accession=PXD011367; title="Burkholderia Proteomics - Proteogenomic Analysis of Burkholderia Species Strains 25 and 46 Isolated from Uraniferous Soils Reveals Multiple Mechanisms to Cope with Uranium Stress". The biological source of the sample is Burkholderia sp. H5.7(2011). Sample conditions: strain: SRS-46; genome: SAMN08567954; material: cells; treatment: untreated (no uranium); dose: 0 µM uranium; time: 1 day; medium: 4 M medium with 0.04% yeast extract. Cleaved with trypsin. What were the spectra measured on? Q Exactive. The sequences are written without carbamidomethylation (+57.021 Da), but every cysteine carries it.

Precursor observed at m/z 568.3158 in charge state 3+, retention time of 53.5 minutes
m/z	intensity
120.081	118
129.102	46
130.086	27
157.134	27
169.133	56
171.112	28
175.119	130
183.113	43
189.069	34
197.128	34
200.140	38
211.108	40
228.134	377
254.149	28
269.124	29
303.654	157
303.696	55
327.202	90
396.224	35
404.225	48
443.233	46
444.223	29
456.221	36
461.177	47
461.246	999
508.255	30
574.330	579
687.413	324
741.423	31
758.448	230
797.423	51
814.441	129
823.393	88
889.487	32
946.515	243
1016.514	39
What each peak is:
* 175.119 = y1 +R
* 404.225 = y3 +TQ
* 461.246 = y4 +G
* 574.330 = y5 +L
* 687.413 = y6 +L
* 758.448 = y7 +A
* 889.487 = y8 +M
* 946.515 = y9 +G
* 228.134 = b2 +LN
* 327.202 = b3 +V
* 814.441 = b8
* 1016.514 = b10 +MA
* 443.233 = y4-H2O
* 444.223 = y4-NH3
* 741.423 = y7-NH3
* 211.108 = b2-NH3
* 797.423 = b8-NH3
* 200.140 = a2
* 169.133 = int(PV-CO)
* 171.112 = int(LG)
* 189.069 = int(GM)
* 197.128 = int(PV)
* 254.149 = int(PVG)
* 120.081 = imm. F
Proposed peptide: LNVFSPVGMALLGTQR
Confidence: 0.99
Formula: C76H127N21O21S; Monoisotopic mass: 1701.9236 Da; Precursor mass error: +1.1 ppm; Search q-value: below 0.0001; Precursor neutral mass: 1701.926 Da; Order taken from the database: L1-N2, F4-V7, T14-Q15